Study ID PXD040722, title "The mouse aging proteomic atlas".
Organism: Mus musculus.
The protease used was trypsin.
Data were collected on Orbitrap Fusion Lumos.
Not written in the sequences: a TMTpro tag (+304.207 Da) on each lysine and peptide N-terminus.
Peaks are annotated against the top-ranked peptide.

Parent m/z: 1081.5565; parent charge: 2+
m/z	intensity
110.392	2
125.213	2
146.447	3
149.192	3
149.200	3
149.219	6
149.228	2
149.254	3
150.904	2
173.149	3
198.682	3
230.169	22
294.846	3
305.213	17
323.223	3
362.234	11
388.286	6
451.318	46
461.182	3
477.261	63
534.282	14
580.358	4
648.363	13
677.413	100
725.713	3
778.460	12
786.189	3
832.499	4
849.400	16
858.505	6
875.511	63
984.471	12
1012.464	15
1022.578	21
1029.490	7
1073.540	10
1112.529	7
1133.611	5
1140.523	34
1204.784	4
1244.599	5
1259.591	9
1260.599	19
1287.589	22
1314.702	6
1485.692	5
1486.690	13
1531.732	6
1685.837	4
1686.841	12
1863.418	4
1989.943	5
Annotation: y1+ 451.318, y2+ 580.358, y3+ 677.413, y4+ 778.460, y5+ 875.511, y6+ 1022.578, y11+ 1685.837, b1+ 362.234, b2+ 477.261, b3+ 534.282, b5+ 849.400, b6+ 1012.464, b7+ 1140.523, b8+ 1287.589, b10+ 1485.692, y7-NH3+ 1133.611, a6+ 984.471, a7+ 1112.529, a8+ 1259.591, tag ion 305.213
Peptide candidates:
1) GDGPW(+31.99)YQFPTPEK | very likely
Modified residues: dioxidation on W5; Error: +0.3 ppm; Matched intensity: 72%; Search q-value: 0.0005; Protein match: NADH dehydrogenase [ubiquinone] 1 beta subcomplex subunit 5, mitochondrial (Ndufb5, Q9CQH3); Observed mass: 2161.098 Da